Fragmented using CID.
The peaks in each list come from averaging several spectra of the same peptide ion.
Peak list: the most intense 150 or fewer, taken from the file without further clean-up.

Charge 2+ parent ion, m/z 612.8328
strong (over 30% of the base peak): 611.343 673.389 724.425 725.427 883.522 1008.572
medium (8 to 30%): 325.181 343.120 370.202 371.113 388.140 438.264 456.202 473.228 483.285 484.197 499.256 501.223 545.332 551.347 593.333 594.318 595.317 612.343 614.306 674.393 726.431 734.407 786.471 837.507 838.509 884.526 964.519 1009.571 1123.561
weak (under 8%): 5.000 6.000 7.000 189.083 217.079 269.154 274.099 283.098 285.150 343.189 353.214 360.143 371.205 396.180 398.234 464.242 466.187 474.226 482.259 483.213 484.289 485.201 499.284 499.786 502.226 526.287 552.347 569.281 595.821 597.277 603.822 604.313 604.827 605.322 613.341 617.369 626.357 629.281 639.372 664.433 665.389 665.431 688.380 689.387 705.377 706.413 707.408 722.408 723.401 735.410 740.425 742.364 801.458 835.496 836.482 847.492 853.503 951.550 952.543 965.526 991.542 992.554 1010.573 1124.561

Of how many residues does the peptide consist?
11 residues in total.

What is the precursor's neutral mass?
Neutral mass = 2 × (m/z − 1.00728) = 1223.651 Da.

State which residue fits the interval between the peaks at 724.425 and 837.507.
The separation is 113.082, consistent with leucine or isoleucine (L/I) at residue mass 113.084.

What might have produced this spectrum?
SEGNIIQLTIH - 0.99

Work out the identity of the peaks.
y_2 = 269.154 | y_3 = 370.202 | y_4 = 483.285 | y_6 = 724.425 | y_7 = 837.507 | y_8 = 951.550 | y_9 = 1008.572 | b_2 = 217.079 | b_3 = 274.099 | b_4 = 388.140 | b_5 = 501.223 | b_7 = 742.364 | y_5-18 = 593.333 | y_5-17 = 594.318 | y_6-18 = 706.413 | y_9-17 = 991.542 | b_4-17 = 371.113 | b_5-18 = 483.213 | b_5-17 = 484.197 | b_6-17 = 597.277 | a_2 = 189.083 | a_4 = 360.143 | a_5 = 473.228 | parent-18^2 = 603.822 | parent-17^2 = 604.313 | internal GNI = 285.150 | internal QLT-18 = 325.181 | internal QLT = 343.189 | internal GNII = 398.234 | y_3 isotope = 371.205 | a_5 isotope = 474.226 | y_4 isotope = 484.289 | b_5-17 isotope = 485.201 | b_5 isotope = 502.226 | y_5-17 isotope = 595.317 | y_6-18 isotope = 707.408 | y_6 isotope = 725.427 | y_6 2nd isotope = 726.431 | y_7 isotope = 838.509 | y_8 isotope = 952.543 | y_9-17 isotope = 992.554 | y_9 isotope = 1009.571 | y_9 2nd isotope = 1010.573

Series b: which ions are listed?
b2, b3, b4, b5 and b7.

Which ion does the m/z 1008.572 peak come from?
The signal at m/z 1008.572 is annotated y_9: the last 9 residues (GNIIQLTIH), charge 1+.

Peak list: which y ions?
y2, y3, y4, y6, y7, y8 and y9.